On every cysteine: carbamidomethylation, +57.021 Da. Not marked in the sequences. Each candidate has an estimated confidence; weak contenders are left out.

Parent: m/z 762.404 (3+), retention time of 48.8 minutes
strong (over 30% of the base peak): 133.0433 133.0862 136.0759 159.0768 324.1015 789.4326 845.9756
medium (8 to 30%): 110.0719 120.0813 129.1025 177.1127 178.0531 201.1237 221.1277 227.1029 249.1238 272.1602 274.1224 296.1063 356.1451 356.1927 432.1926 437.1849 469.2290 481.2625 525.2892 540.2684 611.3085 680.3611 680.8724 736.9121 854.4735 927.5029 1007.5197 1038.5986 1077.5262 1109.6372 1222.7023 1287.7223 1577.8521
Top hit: TGLCYLPEELAALQKLEHLS - 99%
Elemental formula: C102H165N25O32S; Matched intensity: 71%; Cleavages seen: 10 of 19; Source protein: Protein flightless-1 homolog (FLII, Q13045); Position in protein: 43-62
What each peak is: y(3) = 356.19 | y(7) = 854.47 | y(9) = 1038.60 | y(10) = 1109.64 | y(11) = 1222.70 | y(14) = 1577.85 | y(14)^2+ = 789.43 | y(15)^2+ = 845.98 | y(16)^2+ = 927.50 | y(17)^2+ = 1007.52 | b(2) = 159.08 | b(3) = 272.16 | b(4) = 432.19 | y(2)-18 = 201.12 | int. PE = 227.10 | int. LC = 274.12 | int. CY-28 = 296.11 | int. CY = 324.10 | int. PEE = 356.15 | int. LCY = 437.18 | int. LPEE = 469.23 | int. PEELA = 540.27 | immonium H = 110.07 | immonium C(cam) = 133.04 | immonium Y = 136.08

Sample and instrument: Taxonomy: Homo sapiens. Recorded for this sample: strain: HUVEC; material: endothelial cell lysate immunoprecipitate; treatment: untreated; time: 0 min; method: nanoLC-MS/MS Q Exactive, label-free DDA. Frag. method: HCD.